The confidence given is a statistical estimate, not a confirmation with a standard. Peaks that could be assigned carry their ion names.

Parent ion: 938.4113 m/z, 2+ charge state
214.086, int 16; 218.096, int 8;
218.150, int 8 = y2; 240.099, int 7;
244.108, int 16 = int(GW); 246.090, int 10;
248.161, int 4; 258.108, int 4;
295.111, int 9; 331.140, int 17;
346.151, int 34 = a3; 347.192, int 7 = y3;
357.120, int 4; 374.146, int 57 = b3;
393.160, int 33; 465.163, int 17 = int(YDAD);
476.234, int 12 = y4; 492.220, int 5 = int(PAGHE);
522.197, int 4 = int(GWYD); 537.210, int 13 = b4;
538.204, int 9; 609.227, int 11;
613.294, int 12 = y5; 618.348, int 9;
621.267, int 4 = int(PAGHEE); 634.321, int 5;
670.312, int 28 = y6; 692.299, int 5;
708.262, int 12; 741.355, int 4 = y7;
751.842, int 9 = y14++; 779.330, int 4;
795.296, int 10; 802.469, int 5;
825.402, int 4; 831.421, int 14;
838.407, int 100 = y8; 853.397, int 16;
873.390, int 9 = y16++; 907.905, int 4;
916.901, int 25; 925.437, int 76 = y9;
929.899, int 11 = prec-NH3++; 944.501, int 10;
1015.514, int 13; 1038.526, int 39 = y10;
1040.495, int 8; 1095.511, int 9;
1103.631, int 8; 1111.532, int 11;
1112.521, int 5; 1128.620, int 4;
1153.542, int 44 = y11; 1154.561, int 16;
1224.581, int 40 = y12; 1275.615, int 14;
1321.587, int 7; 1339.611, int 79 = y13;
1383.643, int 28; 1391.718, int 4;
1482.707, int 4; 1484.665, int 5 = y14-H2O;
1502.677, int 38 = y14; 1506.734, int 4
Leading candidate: (+43.01)-SGWYDADLSPAGHEEAK
Reliability: 99%
Modified residues: carbamylation on the N-terminus | Calculated mass: 1874.8071 Da | Bonds covered: 14 of 16 | Protein: Phosphoglycerate mutase 1 (PGAM1, P18669) | Residues: 23-39 | Stretches of unproven order: G2-W3, A16-K17

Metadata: Sampled organism(s): Homo sapiens. The sample: run type: fraction series; material: cell lysate tryptic digest; method: 2D SCX-RP UHPLC-MS/MS, long gradients; fraction: SCX 10 mM salt step. Ions fragmented via HCD.